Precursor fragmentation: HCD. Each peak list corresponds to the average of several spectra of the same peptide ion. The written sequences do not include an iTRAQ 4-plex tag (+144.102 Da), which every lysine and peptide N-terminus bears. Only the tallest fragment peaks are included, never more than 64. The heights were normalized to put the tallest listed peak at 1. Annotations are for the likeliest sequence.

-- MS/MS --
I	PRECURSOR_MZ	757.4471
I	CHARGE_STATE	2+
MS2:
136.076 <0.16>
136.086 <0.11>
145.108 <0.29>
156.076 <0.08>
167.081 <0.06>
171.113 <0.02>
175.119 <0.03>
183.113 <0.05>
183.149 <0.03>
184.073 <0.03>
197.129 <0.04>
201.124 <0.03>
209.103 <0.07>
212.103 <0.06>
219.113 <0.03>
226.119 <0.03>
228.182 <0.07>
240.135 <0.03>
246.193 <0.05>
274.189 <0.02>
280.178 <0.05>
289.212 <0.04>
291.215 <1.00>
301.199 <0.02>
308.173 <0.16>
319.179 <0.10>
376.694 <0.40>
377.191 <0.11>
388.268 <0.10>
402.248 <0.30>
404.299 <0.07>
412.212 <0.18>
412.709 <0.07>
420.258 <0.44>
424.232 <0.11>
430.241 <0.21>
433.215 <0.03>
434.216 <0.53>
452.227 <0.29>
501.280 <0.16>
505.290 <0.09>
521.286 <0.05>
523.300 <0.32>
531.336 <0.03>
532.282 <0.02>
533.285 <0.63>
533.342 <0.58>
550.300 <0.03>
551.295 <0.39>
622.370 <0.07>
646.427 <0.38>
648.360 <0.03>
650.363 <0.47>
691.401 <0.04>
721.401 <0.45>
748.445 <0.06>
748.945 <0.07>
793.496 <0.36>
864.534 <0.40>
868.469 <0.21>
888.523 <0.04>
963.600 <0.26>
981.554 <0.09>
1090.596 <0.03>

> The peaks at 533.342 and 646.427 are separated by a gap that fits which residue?
Between the peaks lies a gap of 113.085, matching leucine or isoleucine (L/I), for which the residue mass is 113.084.

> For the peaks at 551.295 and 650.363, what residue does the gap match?
The two peaks differ by 99.068; this matches valine (V), residue mass 99.068.

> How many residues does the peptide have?
11 residues.

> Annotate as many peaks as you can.
136.076 = imm Y, 145.108 = intact tag, 171.113 = internal-VA, 219.113 = internal-AF, 274.189 = y_1-NH3, 280.178 = a_1, 291.215 = y_1, 308.173 = b_1, 402.248 = y_2-H2O, 420.258 = y_2, 424.232 = a_3, 434.216 = b_3-H2O, 452.227 = b_3, 523.300 = a_4, 533.285 = b_4-H2O, 533.342 = y_3, 551.295 = b_4, 622.370 = a_5, 646.427 = y_4, 650.363 = b_5, 721.401 = b_6, 748.445 = p-H2O^2, 748.945 = p-H2O^2 M+1, 793.496 = y_5, 864.534 = y_6, 868.469 = b_7, 963.600 = y_7, 981.554 = b_8

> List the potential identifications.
{"YGSVVAFLLEK": "99%"}

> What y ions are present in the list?
y1, y2, y3, y4, y5, y6 and y7.

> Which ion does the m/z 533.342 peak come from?
m/z 533.342 represents y_3, namely the last 3 residues (LEK), charge 1+.